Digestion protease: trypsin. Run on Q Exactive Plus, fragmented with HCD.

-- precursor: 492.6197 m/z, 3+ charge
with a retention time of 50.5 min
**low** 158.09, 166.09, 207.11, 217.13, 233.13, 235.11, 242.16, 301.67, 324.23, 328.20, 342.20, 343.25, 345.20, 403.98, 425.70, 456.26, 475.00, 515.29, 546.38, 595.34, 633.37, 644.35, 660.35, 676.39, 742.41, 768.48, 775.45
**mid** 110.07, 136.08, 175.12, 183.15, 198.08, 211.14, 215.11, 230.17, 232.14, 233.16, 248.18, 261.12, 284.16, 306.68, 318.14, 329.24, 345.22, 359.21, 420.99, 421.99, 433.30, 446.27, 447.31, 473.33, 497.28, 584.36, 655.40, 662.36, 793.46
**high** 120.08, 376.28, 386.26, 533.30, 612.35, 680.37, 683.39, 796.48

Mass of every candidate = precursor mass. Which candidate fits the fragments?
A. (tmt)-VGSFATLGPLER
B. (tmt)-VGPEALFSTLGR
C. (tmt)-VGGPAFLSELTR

It's B: (tmt)-VGPEALFSTLGR. b and y ions matched: 3 for A, 12 for B and 3 for C.

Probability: 0.99
Matched peaks: 175.12 [y1] | 232.14 [y2] | 345.22 [y3] | 446.27 [y4] | 533.30 [y5] | 680.37 [y6] | 793.46 [y7] | 329.24 [b1] | 386.26 [b2] | 612.35 [b4] | 683.39 [b5] | 796.48 [b6] | 158.09 [y1-NH3] | 215.11 [y2-NH3] | 328.20 [y3-NH3] | 515.29 [y5-H2O] | 662.36 [y6-H2O] | 775.45 [y7-H2O] | 584.36 [a4] | 655.40 [a5] | 768.48 [a6] | 207.11 [internal FS-CO] | 235.11 [internal FS] | 120.08 [imm(F)] | 230.17 [cleaved tag]